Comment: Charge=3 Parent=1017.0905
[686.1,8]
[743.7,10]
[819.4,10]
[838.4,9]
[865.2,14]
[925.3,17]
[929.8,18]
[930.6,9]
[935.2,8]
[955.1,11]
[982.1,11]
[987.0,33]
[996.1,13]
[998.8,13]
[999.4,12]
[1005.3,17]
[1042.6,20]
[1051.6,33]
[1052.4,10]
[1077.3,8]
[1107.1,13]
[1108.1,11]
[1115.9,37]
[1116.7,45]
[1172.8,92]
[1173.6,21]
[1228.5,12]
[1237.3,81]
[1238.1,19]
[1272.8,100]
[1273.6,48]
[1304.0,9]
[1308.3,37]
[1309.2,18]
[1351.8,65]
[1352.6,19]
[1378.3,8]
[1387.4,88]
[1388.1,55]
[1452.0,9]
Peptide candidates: {"FEASAAELEEDENEDEDQEEDVIEHK": "very strong"}
PTMs: none; Bond coverage: 12 of 25; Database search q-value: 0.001; Observed mass: 3048.250 Da
Peak identities: {"y21++": 1272.8, "y19++": 1172.8, "y24++": 1387.4, "y20++": 1237.3, "y23++": 1351.8, "y18++": 1115.9, "y22++": 1308.3, "y17++": 1051.6, "y16++": 987.0, "y17-H2O++": 1042.6, "y15++": 929.8, "y24+++": 925.3, "y14++": 865.2, "y18-H2O++": 1107.1, "b8": 819.4, "b25++ or y25++": 1452.0, "y24-H2O++": 1378.3, "b10": 1077.3, "y11++": 686.1}

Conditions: Organism(s): Arabidopsis thaliana. Peptides were produced with trypsin as the protease. The measurements were made on LTQ Orbitrap Velos. Fragment m/z values are accurate only to about 0.5.